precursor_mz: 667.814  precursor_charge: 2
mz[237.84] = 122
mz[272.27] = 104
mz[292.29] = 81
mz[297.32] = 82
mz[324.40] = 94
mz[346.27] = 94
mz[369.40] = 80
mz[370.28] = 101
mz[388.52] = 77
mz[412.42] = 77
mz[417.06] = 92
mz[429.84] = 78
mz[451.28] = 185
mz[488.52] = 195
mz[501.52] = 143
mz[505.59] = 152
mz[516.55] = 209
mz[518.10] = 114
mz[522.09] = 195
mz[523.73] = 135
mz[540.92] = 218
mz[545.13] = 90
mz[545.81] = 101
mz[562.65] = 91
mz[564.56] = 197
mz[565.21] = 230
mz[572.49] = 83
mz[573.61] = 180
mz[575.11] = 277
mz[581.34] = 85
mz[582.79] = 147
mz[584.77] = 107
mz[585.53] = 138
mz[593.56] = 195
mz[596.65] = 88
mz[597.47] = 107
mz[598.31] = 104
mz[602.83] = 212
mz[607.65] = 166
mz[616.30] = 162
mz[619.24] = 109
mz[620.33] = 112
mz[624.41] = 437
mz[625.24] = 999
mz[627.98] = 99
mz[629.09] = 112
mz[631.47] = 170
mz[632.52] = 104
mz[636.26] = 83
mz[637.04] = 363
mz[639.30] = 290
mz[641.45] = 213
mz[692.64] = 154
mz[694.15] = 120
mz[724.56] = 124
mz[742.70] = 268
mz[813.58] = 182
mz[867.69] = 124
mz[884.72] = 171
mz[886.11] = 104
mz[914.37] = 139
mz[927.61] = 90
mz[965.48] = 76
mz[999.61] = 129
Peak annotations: 451.28 [y4], 593.56 [y6], 692.64 [y7], 572.49 [b6], 742.70 [b8], 813.58 [b9], 884.72 [b10], 999.61 [b11], 297.32 [b4-NH3], 724.56 [b8-H2O], 867.69 [b10-NH3]
What it could be:
1. KAGGSK[Carbamyl]AVAADDDS: likely, 70%
2. K[Carbamyl]AGGSKAVAADDDS: unlikely, 20%
The peaks do not settle the modification site.
Protein: Protein H2A.7 (H2A-4, Q43312)
Residues: 121-134

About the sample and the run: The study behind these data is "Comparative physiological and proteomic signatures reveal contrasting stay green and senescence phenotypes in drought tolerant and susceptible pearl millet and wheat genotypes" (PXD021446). The study covers Triticum aestivum and [Pennisetum] glaucum subsp. monodii. Comparative physiological and proteomic study of drought stress responses in drought-tolerant and susceptible genotypes of pearl millet (843-22B, ICTP8203) and wheat (White Fife, TRI 5630). Roots, leaves and seeds were collected from well-watered control and drought-stressed plants with four biological replicates per condition to define stay-green and senescence proteome signatures. SDS/phenol protein extraction, SDS-PAGE pre-fractionation, in-gel trypsin digestion; 1 µg peptides on EASY-Spray C18 50 cm column, 90 min gradient, nESI-MS/MS on LTQ Orbitrap Elite, top-20 CID data-dependent acquisition; NSAF label-free quantification. The peptides come from proteins digested with trypsin. These are CID spectra acquired on LTQ Orbitrap Elite. Fragment m/z values are accurate only to about 0.5.